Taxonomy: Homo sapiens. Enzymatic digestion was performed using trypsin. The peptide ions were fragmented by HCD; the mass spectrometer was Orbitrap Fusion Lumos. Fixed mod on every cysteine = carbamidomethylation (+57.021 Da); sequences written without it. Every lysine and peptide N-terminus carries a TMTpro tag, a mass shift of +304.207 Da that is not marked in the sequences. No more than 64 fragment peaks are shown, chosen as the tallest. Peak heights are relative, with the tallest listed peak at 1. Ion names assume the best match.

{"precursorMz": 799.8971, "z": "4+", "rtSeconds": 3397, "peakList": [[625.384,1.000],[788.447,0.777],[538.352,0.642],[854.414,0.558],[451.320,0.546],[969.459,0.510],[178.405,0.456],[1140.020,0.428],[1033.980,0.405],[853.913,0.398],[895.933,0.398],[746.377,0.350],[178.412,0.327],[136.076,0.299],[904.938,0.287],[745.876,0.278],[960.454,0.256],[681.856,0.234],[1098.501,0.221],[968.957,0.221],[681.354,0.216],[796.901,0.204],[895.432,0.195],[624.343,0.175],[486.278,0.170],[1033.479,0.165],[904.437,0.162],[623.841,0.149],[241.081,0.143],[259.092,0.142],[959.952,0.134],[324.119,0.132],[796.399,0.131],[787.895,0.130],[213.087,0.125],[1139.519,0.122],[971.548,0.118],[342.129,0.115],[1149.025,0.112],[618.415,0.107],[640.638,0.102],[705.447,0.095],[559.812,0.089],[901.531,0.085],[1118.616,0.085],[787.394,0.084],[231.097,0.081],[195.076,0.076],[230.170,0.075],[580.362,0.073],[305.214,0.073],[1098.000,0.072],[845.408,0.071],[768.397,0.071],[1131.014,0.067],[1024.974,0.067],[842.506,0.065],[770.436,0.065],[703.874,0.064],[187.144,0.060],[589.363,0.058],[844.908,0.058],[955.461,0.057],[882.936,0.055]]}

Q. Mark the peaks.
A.
ion	m/z
y1 +K	451.320
y2 +S	538.352
y3 +S	625.384
y4 +Y	788.447
y5 +L	901.531
b3 +SLL	618.415
b4 +S	705.447
b5 +H	842.506
b6 +E	971.548
b6 2+	486.278
b7 +F	1118.616
b7 2+	559.812
b8 2+ +Q	623.841
b9 2+ +D	681.354
b10 2+ +E	745.876
b11 2+ +T	796.399
b12 2+ +D	853.913
b13 2+ +T	904.437
b14 2+ +E	968.957
b15 2+ +E	1033.479
b16 2+ +E	1098.000
y4-H2O	770.436
b11-H2O 2+	787.394
b12-H2O 2+	844.908
b13-H2O 2+	895.432
b14-H2O 2+	959.952
b14-NH3 2+	960.454
b15-NH3 2+	1024.974
b17-H2O 2+	1139.519
b17-NH3 2+	1140.020
int(ET-H2O)	213.087
int(ET)	231.097
int(EE-H2O)	241.081
int(EE)	259.092
Imm-Y	136.076
whole tag	305.214
b8 2+ 13C	624.343
b9 2+ 13C	681.856
b10 2+ 13C	746.377
b11-H2O 2+ 13C	787.895
b11 2+ 13C	796.901
b12-H2O 2+ 13C	845.408
b12 2+ 13C	854.414
b13-H2O 2+ 13C	895.933
b13 2+ 13C	904.938

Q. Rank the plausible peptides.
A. SLLSHEFQDETDTEEETLYSSK
Confidence in the match: 0.99

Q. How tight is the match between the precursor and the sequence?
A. The calculated m/z is 799.8971, so the error is 0.0 ppm.